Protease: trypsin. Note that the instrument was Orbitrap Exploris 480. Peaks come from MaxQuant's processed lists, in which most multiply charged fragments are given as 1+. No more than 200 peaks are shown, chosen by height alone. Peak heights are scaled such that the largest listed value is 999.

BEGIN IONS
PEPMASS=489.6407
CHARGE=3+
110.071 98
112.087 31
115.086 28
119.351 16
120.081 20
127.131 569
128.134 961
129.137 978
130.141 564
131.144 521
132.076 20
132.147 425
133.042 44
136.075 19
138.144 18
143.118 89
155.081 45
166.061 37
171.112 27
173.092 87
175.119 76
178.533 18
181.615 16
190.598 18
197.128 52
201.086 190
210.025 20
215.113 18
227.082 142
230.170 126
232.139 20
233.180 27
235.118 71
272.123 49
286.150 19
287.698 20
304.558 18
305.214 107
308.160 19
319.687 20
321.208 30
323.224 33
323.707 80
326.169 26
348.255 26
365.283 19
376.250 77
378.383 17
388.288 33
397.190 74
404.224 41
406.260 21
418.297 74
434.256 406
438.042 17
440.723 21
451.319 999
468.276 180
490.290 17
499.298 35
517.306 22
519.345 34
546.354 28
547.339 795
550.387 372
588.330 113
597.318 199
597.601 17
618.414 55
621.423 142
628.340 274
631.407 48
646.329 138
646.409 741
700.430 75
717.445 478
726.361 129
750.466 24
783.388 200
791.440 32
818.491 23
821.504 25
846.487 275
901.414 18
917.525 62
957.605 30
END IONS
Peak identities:
- y1, 451.319
- y2, 550.387
- y3, 621.423
- y4, 750.466
- y5, 821.504
- b1, 434.256
- b2, 547.339
- b3, 646.409
- b4, 717.445
- b5, 846.487
- b6, 917.525
- a1, 406.260
- a2, 519.345
- a3, 618.414
- a5, 818.491
- internal VA-CO, 143.118
- internal VA, 171.112
- internal AE-CO, 173.092
- internal AE, 201.086
- internal AEA, 272.123
- cleaved tag, 305.214
- reporter, 127.131
- reporter, 128.134
- reporter, 129.137
- reporter, 130.141
- reporter, 131.144
- reporter, 132.147
Putative IDs:
- [TMTpro]-EIVAEAVK[TMTpro] (very strong)
PTMs: a TMTpro tag on the N-terminus and a TMTpro tag on K8
Elemental formula: C54[13C]14H117N11[15N]4O19
Mass error: +0.1 ppm